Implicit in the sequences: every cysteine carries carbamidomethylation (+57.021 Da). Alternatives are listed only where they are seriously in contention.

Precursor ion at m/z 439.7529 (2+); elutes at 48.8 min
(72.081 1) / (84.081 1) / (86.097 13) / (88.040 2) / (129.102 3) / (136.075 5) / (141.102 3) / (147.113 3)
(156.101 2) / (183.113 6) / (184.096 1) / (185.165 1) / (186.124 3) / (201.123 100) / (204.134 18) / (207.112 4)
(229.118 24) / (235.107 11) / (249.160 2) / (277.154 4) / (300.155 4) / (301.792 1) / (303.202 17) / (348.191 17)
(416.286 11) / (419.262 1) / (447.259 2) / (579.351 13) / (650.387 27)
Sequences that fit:
* DLAYLVGK | high
Chemical formula: C41H67N9O12
Explained intensity: 95%
Bond coverage: 6 of 7
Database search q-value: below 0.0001
Protein match: Carbohydrate kinase PfkB domain-containing protein (SMACR_00402, A0A8S8ZP86)
Neutral mass: 877.491 Da
Peaks accounted for: 201.12: a2, 650.39: y6, 229.12: b2, 204.13: y2, 348.19: internal-LAY, 303.20: y3, 86.10: imm. L/I, 579.35: y5, 235.11: internal-AY, 416.29: y4, 136.08: imm. Y, 277.15: internal-YL, 300.16: b3, 207.11: internal-AY-CO, 147.11: y1, 129.10: y1-H2O, 186.12: y2-H2O, 447.26: internal-AYLV, 249.16: internal-YL-CO, 88.04: a1, 84.08: imm. K-NH3, 72.08: imm. V

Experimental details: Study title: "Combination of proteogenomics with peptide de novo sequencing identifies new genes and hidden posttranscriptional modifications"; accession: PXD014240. Sample: Sordaria macrospora. The sample: strain: R19027 (wild type); genotype: wild type; genome: PRJNA391581; material: mycelium; time: 7 days; medium: BMM liquid medium; method: trypsin digestion, pH 8. Digest: trypsin.